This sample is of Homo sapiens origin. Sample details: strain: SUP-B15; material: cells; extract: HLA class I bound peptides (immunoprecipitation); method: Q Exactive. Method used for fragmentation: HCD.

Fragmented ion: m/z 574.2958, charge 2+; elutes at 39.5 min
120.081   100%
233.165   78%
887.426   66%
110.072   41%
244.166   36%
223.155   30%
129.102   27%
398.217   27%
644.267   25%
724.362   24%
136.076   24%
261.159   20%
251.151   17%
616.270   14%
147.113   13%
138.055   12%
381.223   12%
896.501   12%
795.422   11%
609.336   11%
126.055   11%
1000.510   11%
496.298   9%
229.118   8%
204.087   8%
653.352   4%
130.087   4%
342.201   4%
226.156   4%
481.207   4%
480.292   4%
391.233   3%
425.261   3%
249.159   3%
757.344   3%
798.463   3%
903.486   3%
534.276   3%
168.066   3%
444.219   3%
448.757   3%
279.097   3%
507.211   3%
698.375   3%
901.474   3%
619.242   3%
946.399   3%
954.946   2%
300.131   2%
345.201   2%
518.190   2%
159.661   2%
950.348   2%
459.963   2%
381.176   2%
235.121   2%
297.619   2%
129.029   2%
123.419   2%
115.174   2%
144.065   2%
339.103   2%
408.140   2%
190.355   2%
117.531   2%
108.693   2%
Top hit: FLYDEVHPK
Probability correct: 0.99
Competing matches: nothing close
Molecular formula: C55H78N12O15
Precursor mass error: +5.3 ppm
Cleavages seen: 8 of 8
Protein match: Twinfilin-2 (TWF2, Q6IBS0)
Position in protein: 307-315
Measured neutral mass: 1146.577 Da
Ion assignments:
147.113	y1
244.166	y2
381.223	y3
480.292	y4
609.336	y5
724.362	y6
887.426	y7
444.219	y7++
1000.510	y8
261.159	b2
129.102	y1-H2O
130.087	y1-NH3
226.156	y2-H2O
233.165	a2
229.118	internal EV
235.121	internal HP
279.097	internal YD
408.140	internal YDE
481.207	internal DEVH
507.211	internal YDEV
110.072	imm(H)
120.081	imm(F)
136.076	imm(Y)